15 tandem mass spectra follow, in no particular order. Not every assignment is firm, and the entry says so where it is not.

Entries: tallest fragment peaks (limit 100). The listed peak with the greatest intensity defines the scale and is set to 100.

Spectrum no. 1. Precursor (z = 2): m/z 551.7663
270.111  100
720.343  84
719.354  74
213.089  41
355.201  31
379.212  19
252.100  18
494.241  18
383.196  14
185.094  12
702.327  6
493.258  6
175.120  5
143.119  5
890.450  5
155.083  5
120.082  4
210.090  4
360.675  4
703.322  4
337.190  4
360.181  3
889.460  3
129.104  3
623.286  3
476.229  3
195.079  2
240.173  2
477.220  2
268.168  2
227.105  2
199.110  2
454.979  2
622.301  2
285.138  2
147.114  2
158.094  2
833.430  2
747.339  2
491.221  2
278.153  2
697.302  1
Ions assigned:
y(1) +R 175.120
y(3) +GF 379.212
y(4) +N[Deamidated] 494.241
y(5) +E 623.286
y(6) +P 720.343
y(6)++ 360.675
y(7) +I 833.430
y(8) +G 890.450
b(2) +DP 213.089
b(3) +G 270.111
b(4) +I 383.196
y(1)-NH3 158.094
y(4)-H2O 476.229
y(4)-NH3 477.220
y(6)-H2O 702.327
b(2)-H2O 195.079
b(3)-H2O 252.100
a(2) 185.094
a(4) 355.201
int. PG 155.083
int. PE-CO 199.110
int. PE 227.105
int. PGI 268.168
immonium F 120.082
Rank 1: DPGIPEN[Deamidated]GFR
Assignment confidence: 0.99

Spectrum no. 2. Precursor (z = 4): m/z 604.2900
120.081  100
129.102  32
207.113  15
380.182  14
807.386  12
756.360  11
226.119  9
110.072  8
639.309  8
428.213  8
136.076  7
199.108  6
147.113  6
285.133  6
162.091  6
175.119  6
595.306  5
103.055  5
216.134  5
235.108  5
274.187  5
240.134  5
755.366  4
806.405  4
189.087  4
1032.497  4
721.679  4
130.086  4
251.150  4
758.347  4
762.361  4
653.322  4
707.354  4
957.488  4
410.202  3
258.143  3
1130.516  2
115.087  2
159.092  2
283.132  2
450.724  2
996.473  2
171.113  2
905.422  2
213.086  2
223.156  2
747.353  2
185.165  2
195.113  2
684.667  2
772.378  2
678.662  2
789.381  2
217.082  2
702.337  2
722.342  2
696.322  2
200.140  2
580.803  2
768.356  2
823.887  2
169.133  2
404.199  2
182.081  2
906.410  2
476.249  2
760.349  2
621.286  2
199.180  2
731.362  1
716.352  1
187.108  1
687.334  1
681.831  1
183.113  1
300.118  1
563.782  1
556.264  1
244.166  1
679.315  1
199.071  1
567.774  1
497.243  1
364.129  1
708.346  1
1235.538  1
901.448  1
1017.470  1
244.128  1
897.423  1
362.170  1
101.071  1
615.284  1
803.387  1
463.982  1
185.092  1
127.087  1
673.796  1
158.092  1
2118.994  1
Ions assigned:
y(1) +Y 182.081
y(2) +T 283.132
y(3) +P 380.182
y(5) +SK 595.306
y(7) +PD 807.386
y(7)++ 404.199
y(9) +PQ 1032.497
y(10)++ +K 580.803
y(12)++ +SD 681.831
y(13)++ +F 755.366
y(14)++ +H 823.887
y(15)++ +F 897.423
y(19)+++ 756.360
b(2) +FS 235.108
b(5) +EEK 621.286
b(6) +F 768.356
b(7) +H 905.422
y(3)-H2O 362.170
y(7)-H2O 789.381
y(17)-NH3++ 1017.470
a(2) 207.113
int. PT-CO 171.113
int. PD-CO 185.092
int. SE-CO 189.087
int. SE-H2O 199.071
int. PT 199.108
int. PD 213.086
int. SK 216.134
int. SE 217.082
int. PQ 226.119
int. EK-H2O 240.134
int. DK 244.128
int. EK 258.143
int. FH 285.133
int. PDS 300.118
int. SDKP 428.213
int. PQPDSK 653.322
immonium Q 101.071
immonium H 110.072
immonium F 120.081
immonium Y 136.076
Rank 1: FSEEKFHFSDKPQPDSKPTY
Assignment confidence: 0.99

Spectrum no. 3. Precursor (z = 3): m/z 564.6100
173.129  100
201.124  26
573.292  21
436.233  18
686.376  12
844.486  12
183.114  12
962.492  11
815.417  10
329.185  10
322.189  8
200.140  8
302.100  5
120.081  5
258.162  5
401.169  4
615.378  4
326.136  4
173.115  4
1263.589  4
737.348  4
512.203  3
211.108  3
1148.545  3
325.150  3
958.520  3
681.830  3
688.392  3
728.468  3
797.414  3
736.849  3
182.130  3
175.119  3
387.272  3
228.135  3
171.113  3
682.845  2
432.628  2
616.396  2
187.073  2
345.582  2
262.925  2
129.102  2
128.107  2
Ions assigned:
y(1) +R 175.119
y(2) +F 322.189
y(3) +N 436.233
y(4) +H 573.292
y(5) +L 686.376
y(6) +E 815.417
y(7) +F 962.492
y(9) +AD 1148.545
y(10) +D 1263.589
y(11)++ +V 681.830
b(2) +SL 201.124
b(3) +Q 329.185
y(6)-H2O 797.414
y(12)-H2O++ 736.849
y(12)-NH3++ 737.348
b(2)-H2O 183.114
a(2) 173.129
int. DA 187.073
int. QV-CO 200.140
int. QV 228.135
int. DAD 302.100
int. VDAD 401.169
immonium F 120.081
Rank 1: SLQVDADFELHNFR picked at isotope +1
Assignment confidence: 0.85
Next best: SLQ[Deamidated]VDADFELHNFR (0.05)

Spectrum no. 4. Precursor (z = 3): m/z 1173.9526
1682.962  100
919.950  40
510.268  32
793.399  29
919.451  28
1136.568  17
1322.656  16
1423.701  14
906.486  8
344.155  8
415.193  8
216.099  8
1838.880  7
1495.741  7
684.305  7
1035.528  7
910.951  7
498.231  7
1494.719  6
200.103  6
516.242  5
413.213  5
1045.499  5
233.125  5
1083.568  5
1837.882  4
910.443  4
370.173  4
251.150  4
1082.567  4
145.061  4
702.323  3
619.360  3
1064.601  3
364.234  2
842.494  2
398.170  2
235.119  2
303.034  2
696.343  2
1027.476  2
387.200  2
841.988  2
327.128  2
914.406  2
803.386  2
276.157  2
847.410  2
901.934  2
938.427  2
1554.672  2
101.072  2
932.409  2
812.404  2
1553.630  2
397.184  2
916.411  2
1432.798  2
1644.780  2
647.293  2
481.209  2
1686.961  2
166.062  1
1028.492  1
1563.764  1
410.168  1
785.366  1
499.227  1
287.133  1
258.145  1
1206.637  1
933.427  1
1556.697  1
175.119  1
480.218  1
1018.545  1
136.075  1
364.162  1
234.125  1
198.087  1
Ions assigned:
y(2) +EK 276.157
y(3) +H 413.213
y(4) +P 510.268
y(5) +W 696.343
y(6) +P 793.399
y(7) +L 906.486
y(8) +E 1035.528
y(9) +T 1136.568
y(10) +W 1322.656
y(11) +T 1423.701
y(12) +A 1494.719
y(14)++ +AQ 847.410
y(16) +SG 1837.882
y(16)++ 919.451
y(2)-H2O 258.145
y(13)-NH3++ 803.386
y(16)-H2O++ 910.443
int. SG 145.061
int. SGA-H2O 198.087
int. AQ 200.103
int. SGA 216.099
int. PH 235.119
int. SGAQ 344.155
int. PHE 364.162
int. PWPHE 647.293
immonium Q 101.072
y(16)-H2O++ iso1 910.951
y(16)++ iso1 919.950
y(16) iso1 1838.880
Rank 1: [Carbamyl]-IMAGRRLWWLDLKSGAQATWTELPWPHEK
Assignment confidence: 0.90

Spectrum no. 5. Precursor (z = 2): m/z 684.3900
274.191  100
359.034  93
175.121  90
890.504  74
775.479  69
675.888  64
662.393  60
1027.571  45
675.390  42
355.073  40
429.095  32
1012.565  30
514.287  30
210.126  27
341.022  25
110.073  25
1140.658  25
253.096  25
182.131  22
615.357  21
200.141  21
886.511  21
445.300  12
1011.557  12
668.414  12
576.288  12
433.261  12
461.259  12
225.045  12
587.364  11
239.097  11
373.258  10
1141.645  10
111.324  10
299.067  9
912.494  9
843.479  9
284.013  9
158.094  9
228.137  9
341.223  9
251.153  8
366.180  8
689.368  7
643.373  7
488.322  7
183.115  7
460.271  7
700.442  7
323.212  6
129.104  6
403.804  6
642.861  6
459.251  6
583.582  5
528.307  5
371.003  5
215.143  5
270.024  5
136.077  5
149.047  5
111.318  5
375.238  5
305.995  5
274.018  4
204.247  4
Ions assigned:
y(1) +R 175.121
y(3) +LS 375.238
y(4) +L 488.322
y(6) +SS 662.393
y(7) +I 775.479
y(8) +D 890.504
y(9) +H 1027.571
y(9)++ 514.287
y(10) +L 1140.658
b(2) +QV 228.137
b(3) +L 341.223
y(1)-NH3 158.094
b(2)-H2O 210.126
b(3)-H2O 323.212
b(4)-H2O 460.271
b(4)-NH3 461.259
b(5)-NH3 576.288
b(6)-NH3 689.368
a(2) 200.141
prec-H2O++ 675.390
prec-NH3++ 675.888
int. LH 251.153
int. HD 253.096
int. LHD 366.180
immonium H 110.073
Rank 1: QVLHDISSLLSR
Assignment confidence: 0.99

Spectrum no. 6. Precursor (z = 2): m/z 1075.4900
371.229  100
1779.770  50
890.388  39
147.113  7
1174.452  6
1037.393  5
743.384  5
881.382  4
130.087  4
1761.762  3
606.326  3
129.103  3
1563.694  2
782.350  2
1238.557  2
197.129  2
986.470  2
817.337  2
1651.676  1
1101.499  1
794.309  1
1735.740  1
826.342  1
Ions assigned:
y(1) +K 147.113
y(5) 606.326
y(6) +H 743.384
y(8) +QD 986.470
y(9) +D 1101.499
y(10) +H 1238.557
y(13) +TSH 1563.694
y(13)++ 782.350
y(15) +TD 1779.770
y(15)++ 890.388
y(1)-H2O 129.103
y(1)-NH3 130.087
y(15)-H2O 1761.762
y(15)-H2O++ 881.382
Rank 1: [Carbamyl]-AQKTDTSHHDQDHPTFNK
Assignment confidence: 0.90

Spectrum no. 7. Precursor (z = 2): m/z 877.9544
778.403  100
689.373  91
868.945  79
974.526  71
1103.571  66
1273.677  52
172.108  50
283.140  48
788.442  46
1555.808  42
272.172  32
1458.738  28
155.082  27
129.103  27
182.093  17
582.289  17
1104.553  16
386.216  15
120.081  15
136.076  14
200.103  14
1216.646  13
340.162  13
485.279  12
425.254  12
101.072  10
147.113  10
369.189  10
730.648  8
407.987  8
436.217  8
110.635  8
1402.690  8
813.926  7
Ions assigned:
y(14) 1555.808
y(14)++ 778.403
y(15)++ +A 813.926
b(2) +QA 200.103
b(2)-H2O 182.093
a(1) 101.072
a(2) 172.108
prec-H2O++ 868.945
Rank 1: QAPGKGLEWVANIKQ[Deamidated]D
Assignment confidence: 0.45
Next best: QAPGKGLEWVAN[Deamidated]IKQD (0.15)

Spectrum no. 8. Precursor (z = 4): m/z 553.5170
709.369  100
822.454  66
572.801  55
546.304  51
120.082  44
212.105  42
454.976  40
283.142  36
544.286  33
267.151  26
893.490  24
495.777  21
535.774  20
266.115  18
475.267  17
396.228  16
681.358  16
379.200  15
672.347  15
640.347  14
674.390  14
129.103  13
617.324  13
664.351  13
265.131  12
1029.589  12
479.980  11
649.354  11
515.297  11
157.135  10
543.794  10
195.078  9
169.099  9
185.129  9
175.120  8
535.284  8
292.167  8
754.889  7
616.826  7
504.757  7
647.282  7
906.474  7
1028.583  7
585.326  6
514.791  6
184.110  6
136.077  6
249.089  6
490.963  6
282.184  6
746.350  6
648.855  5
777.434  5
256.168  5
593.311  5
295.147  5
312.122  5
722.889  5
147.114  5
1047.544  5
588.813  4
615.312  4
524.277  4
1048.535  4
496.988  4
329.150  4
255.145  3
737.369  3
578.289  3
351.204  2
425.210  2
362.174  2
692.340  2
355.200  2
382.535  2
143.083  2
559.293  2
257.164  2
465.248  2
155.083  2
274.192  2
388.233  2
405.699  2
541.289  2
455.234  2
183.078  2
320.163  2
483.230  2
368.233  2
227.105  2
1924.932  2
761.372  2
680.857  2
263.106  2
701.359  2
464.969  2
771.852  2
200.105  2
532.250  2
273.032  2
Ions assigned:
y(1) +R 175.120
y(2) +V 274.192
y(3) +N 388.233
y(4) +S 475.267
y(5) +A 546.304
y(6) +Y 709.369
y(7) +L 822.454
y(8) +A 893.490
y(9)++ +P 495.777
y(2)-NH3 257.164
y(6)-NH3 692.340
y(10)-H2O++ 544.286
a(3) 320.163
int. PAL 282.184
immonium Y 136.077
Rank 1: YSPSEEEKRN[Deamidated]PALYASNVR
Assignment confidence: 0.55
Next best: YSPSEEEKRNPALYASNVR picked at isotope +1 (0.35)

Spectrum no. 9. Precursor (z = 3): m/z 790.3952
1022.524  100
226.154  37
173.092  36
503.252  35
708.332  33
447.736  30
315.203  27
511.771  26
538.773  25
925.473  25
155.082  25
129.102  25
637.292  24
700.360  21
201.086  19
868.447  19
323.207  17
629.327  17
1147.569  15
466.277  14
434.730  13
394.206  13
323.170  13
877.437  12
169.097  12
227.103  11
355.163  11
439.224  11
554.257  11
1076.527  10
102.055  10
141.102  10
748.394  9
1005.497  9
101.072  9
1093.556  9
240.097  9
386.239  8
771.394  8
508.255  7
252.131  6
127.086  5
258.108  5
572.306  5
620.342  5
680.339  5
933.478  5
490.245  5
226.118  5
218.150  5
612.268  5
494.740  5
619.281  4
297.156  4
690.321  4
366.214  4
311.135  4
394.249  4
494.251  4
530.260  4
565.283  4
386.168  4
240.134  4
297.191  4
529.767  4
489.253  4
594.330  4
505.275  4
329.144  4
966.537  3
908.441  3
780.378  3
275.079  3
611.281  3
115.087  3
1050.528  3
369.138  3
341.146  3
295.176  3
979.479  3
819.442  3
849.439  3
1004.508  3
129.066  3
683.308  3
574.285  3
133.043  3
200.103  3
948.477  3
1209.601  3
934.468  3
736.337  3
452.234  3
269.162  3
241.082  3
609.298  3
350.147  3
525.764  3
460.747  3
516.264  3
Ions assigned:
y(2) +KA 218.150
y(3) +P 315.203
y(4) +A 386.239
y(6) +GE 572.306
y(7) +G 629.327
y(8) +A 700.360
y(9) +A 771.394
y(10) +P 868.447
y(10)++ 434.730
y(11) +G 925.473
y(12) +P 1022.524
y(12)++ 511.771
y(13) +A 1093.556
b(2) +AE 201.086
b(6) 594.330
b(9) +PEQ 948.477
b(23)++ 1076.527
y(3)-H2O 297.191
y(11)-NH3 908.441
y(12)-H2O 1004.508
y(12)-NH3 1005.497
y(12)-NH3++ 503.252
y(13)-NH3++ 538.773
y(14)-NH3 1147.569
y(14)-NH3++ 574.285
y(21)-NH3++ 979.479
b(5)-H2O 505.275
b(10)-H2O++ 530.260
a(2) 173.092
int. PG-CO 127.086
int. AG 129.066
int. AP-CO 141.102
int. PG 155.082
int. AP 169.097
int. QA 200.103
int. APG 226.118
int. PK 226.154
int. EP 227.103
int. EQ-H2O 240.097
int. AAP 240.134
int. PGP 252.131
int. EQ 258.108
int. AAPG 297.156
int. EQA-H2O 311.135
int. APGP 323.170
int. PPK 323.207
int. EQA 329.144
int. PEQ 355.163
int. QEQ 386.168
int. PGPAA 394.206
int. PPKAPE 620.342
immonium Q 101.072
immonium E 102.055
Rank 1: AEPPKAPEQEQAAPGPAAGGEAPKA
Assignment confidence: 0.98

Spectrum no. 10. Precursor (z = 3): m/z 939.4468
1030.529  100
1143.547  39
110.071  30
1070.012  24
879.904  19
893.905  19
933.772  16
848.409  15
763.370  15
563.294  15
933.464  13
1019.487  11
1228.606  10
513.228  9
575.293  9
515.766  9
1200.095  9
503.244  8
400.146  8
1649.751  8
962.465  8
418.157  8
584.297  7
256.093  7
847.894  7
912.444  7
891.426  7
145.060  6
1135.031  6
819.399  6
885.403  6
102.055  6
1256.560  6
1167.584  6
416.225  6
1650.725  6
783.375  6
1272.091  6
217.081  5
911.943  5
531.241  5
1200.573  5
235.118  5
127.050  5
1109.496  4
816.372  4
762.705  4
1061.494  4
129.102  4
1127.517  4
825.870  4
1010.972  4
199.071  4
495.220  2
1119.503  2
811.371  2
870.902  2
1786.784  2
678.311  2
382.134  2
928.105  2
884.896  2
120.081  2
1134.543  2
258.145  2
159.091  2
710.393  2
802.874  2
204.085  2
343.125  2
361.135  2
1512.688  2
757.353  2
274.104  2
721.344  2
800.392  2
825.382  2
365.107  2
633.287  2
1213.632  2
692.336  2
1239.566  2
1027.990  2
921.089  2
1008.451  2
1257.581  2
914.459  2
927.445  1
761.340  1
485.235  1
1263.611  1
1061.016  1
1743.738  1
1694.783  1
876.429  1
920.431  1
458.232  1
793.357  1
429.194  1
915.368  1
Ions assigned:
y(4) 416.225
y(5) +F 563.294
y(6) +E 692.336
y(7) +A 763.370
y(9) +GI 933.464
y(10) +P 1030.529
y(10)++ 515.766
y(11) +H 1167.584
y(11)++ 584.297
y(15)++ 783.375
y(16) +E 1694.783
y(16)++ 847.894
y(17)++ +K 911.943
y(18)++ +T 962.465
y(19)++ +N 1019.487
y(20)++ +T 1070.012
y(21)++ +F 1143.547
y(22)++ +I 1200.095
y(23)++ +G 1228.606
y(24)+++ +S 848.409
y(25)+++ +E 891.426
y(26)+++ +S 920.431
b(2) +GS 145.060
b(3) +E 274.104
b(4) +S 361.135
b(5) +G 418.157
b(6) +I 531.241
b(7) +F 678.311
b(15) 1512.688
b(16) +H 1649.751
b(16)++ 825.382
b(17) +H 1786.784
b(17)++ 893.905
b(22)++ 1127.517
y(9)-H2O++ 458.232
y(11)-H2O++ 575.293
y(19)-NH3++ 1010.972
y(20)-H2O++ 1061.016
y(20)-NH3++ 1061.494
y(21)-H2O++ 1134.543
y(21)-NH3++ 1135.031
y(24)-NH3++ 1263.611
b(2)-H2O 127.050
b(3)-H2O 256.093
b(4)-H2O 343.125
b(5)-H2O 400.146
b(6)-H2O 513.228
b(8)-H2O 761.340
b(16)-H2O++ 816.372
b(17)-H2O++ 884.896
a(6) 503.244
prec-NH3+++ 933.772
int. SE-H2O 199.071
int. SE 217.081
int. HP 235.118
int. KE 258.145
immonium E 102.055
immonium H 110.071
immonium F 120.081
y(17)++ iso1 912.444
Rank 1: GSESGIFTNTKESSSHHPGIAEFPSRG
Assignment confidence: 0.99

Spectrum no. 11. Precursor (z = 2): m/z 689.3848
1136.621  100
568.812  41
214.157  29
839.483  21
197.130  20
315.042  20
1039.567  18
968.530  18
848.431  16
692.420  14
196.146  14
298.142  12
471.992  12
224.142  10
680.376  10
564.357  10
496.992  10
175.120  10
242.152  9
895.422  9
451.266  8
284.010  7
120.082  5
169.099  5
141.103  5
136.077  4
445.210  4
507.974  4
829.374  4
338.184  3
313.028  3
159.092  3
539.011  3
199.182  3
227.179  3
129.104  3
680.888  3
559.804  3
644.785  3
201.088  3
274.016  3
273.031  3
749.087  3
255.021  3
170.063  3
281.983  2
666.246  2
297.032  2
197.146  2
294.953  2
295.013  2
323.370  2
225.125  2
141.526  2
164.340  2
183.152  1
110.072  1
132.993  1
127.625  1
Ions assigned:
y(1) +R 175.120
y(2) +Y 338.184
y(3) +L 451.266
y(4) +L 564.357
y(5) +Q 692.420
y(6) +F 839.483
y(7) +E 968.530
y(8) +A 1039.567
y(9) +P 1136.621
y(9)++ 568.812
b(2) +QL 242.152
y(9)-H2O++ 559.804
b(2)-H2O 224.142
b(2)-NH3 225.125
a(2) 214.157
prec-H2O++ 680.376
int. PA-CO 141.103
int. PA 169.099
int. LL-CO 199.182
int. AE 201.088
int. LL 227.179
int. PAE 298.142
int. PAEF 445.210
immonium F 120.082
immonium Y 136.077
Rank 1: QLPAEFQLLYR
Assignment confidence: 0.99

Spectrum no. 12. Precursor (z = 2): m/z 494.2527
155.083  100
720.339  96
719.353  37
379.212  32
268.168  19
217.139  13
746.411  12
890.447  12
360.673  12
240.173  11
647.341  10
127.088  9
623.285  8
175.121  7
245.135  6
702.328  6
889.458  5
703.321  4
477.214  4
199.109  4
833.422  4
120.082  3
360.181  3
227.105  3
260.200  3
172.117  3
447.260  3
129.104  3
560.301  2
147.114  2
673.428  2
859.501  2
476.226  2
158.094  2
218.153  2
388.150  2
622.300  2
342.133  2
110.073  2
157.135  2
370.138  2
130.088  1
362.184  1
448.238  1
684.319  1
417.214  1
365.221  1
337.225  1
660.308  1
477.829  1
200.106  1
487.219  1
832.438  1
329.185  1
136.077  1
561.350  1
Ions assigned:
y(1) +R 175.121
y(3) +GF 379.212
y(5) +EN[Deamidated] 623.285
y(6) +P 720.339
y(6)++ 360.673
y(7) +I 833.422
y(7)++ 417.214
y(8) +G 890.447
b(2) +PG 155.083
b(3) +I 268.168
b(4) +P 365.221
y(1)-NH3 158.094
y(3)-NH3 362.184
y(4)-H2O 476.226
y(4)-NH3 477.214
y(6)-H2O 702.328
a(2) 127.088
a(3) 240.173
a(4) 337.225
int. PE-CO 199.109
int. PE 227.105
int. PEN[Deamidated] 342.133
immonium F 120.082
Rank 1: PGIPEN[Deamidated]GFR
Assignment confidence: 0.99

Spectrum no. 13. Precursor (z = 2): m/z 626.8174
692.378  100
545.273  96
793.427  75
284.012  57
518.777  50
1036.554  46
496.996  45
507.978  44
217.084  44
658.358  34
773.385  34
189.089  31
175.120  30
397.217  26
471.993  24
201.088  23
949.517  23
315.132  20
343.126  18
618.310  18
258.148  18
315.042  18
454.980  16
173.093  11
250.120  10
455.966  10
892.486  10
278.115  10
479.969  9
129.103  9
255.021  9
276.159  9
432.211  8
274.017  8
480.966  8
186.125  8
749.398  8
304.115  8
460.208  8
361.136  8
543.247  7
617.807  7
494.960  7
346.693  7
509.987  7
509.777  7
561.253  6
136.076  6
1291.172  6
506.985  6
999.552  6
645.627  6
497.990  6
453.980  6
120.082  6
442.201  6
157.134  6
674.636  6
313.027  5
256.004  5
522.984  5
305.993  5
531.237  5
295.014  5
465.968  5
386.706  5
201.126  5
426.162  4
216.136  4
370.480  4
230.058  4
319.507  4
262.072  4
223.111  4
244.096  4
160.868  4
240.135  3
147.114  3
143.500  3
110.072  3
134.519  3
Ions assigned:
y(1) +R 175.120
y(5) 692.378
y(5)++ 346.693
y(6) +T 793.427
y(6)++ 397.217
y(8) +GV 949.517
y(9) +S 1036.554
y(9)++ 518.777
b(2) +SE 217.084
b(3) +S 304.115
b(4) +G 361.136
b(5) +V 460.208
b(6) +T 561.253
y(9)-H2O++ 509.777
b(4)-H2O 343.126
b(5)-H2O 442.201
b(6)-H2O 543.247
a(2) 189.089
a(5) 432.211
prec-H2O++ 617.807
int. VT 201.126
int. KE-H2O 240.135
int. KE 258.148
immonium Y 136.076
Rank 1: SESGVTPYKER
Assignment confidence: 0.99

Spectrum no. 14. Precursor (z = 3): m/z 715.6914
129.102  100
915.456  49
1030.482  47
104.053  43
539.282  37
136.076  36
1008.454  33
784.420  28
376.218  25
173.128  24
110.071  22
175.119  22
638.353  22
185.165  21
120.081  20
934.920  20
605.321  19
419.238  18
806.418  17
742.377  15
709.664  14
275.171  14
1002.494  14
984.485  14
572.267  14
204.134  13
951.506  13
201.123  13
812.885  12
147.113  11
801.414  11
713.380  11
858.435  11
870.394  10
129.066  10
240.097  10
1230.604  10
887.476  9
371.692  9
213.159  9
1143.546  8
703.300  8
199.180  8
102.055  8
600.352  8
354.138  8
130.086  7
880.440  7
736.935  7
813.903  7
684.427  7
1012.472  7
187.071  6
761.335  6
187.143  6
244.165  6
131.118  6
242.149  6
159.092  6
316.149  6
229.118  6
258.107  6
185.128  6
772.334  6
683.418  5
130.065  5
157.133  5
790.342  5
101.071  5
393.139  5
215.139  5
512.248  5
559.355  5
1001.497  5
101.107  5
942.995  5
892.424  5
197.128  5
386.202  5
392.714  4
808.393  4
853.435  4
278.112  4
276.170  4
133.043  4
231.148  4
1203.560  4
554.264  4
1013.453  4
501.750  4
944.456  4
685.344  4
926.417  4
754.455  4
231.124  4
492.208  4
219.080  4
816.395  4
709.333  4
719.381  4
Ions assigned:
y(1) +K 147.113
y(2) +G 204.134
y(3) +A 275.171
y(4) +T 376.218
y(5) +Y 539.282
y(6) +V 638.353
y(7) +Y 801.414
y(8) +G 858.435
y(10) +DG 1030.482
b(2) +VL 213.159
b(7) 713.380
b(8) +A 784.420
b(8)++ 392.714
b(9) +M 915.456
b(10) +S 1002.494
b(10)++ 501.750
b(12) +LD 1230.604
y(1)-H2O 129.102
y(1)-NH3 130.086
y(10)-H2O 1012.472
y(10)-NH3 1013.453
b(10)-H2O 984.485
a(2) 185.165
int. GEA-H2O 240.097
int. GEA 258.107
int. GGY 278.112
int. SLD 316.149
int. KGEA 386.202
int. DGGY 393.139
immonium K 101.107
immonium E 102.055
immonium M 104.053
immonium Y 136.076
Rank 1: VLKGEADAMSLDGGYVYTAGK
Assignment confidence: 0.99

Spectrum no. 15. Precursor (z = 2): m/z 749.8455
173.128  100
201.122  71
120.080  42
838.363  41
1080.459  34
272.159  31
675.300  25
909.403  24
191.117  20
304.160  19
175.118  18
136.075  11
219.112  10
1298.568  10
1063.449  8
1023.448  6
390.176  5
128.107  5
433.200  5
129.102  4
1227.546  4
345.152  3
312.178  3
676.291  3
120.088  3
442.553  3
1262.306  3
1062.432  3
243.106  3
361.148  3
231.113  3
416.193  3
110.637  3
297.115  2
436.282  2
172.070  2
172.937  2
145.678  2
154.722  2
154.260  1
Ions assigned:
y(1) +R 175.118
y(2) +E 304.160
y(3) +E 433.200
y(5) +NQ 675.300
y(6) +Y 838.363
y(7) +A 909.403
y(8) +N 1023.448
y(9) +G 1080.459
y(11) +AF 1298.568
b(2) +TV 201.122
b(3) +A 272.159
y(9)-NH3 1063.449
a(2) 173.128
int. GN 172.070
int. AF-CO 191.117
int. AF 219.112
int. NQ 243.106
int. AFGN 390.176
immonium F 120.080
immonium Y 136.075
Rank 1: TVAFGNAYNQEER
Assignment confidence: 0.99

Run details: Sample: Homo sapiens. Precursor fragmentation: HCD.